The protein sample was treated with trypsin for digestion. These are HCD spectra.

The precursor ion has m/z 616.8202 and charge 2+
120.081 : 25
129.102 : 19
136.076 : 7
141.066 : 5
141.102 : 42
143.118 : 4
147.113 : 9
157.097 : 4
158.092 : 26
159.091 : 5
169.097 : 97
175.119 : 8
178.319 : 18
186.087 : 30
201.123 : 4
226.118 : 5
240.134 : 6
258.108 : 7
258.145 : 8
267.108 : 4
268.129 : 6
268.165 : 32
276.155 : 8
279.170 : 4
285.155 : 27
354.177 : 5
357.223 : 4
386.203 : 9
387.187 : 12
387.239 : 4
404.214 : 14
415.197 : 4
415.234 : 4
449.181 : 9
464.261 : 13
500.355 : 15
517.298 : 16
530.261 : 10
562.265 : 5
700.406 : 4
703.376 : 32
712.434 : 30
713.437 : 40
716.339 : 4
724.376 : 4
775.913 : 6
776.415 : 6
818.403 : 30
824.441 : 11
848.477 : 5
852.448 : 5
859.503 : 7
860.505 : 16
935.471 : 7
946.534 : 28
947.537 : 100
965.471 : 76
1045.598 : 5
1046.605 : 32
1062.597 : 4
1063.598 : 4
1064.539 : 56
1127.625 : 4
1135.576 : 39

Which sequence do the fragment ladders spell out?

Taking the precursor at m/z 616.8202 with its charge of 2+, we get a neutral mass of 1231.626 Da.

y series, reading in from the C-terminus, initial value water plus a proton (19.018):
y1 147.113: +128.095 = K
y2 276.155: +129.042 = E
y3 404.214: +128.059 = Q
y4 517.298: +113.084 = L/I
y5 703.376: +186.078 = W
y6 818.403: +115.027 = D
y7 965.471: +147.068 = F
y8 1064.539: +99.068 = V
y9 1135.576: +71.037 = A
Difference between MH+ and the last y ion: 97.06 = P

Stepping through the b ions from the N-terminus, beginning from a proton (1.007):
b2 169.097: +168.090 = a gap (could be A + P, in either order)
b3 268.165: +99.068 = V
b4 415.234: +147.069 = F
b5 530.261: +115.027 = D
b6 716.339: +186.078 = W

The peptide matched here is PAVFDWLQEK; its mass is calculated as 1231.624 Da. Caveat: nothing in these steps tells L from I.

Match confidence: high
Assignments:
b2: 169.097
y7: 965.471
y8: 1064.539
a2: 141.102
y9: 1135.576
y5: 703.376
b3: 268.165
y6: 818.403
immonium F: 120.081
y1-H2O: 129.102
y4: 517.298
y3: 404.214
y3-NH3: 387.187
b5: 530.261
y3-H2O: 386.203
int FDW: 449.181
y1: 147.113
y2: 276.155
y2-H2O: 258.145
int QE: 258.108
immonium W: 159.091
int FDWL: 562.265
int DWL: 415.197
b4: 415.234
a4: 387.239
b6: 716.339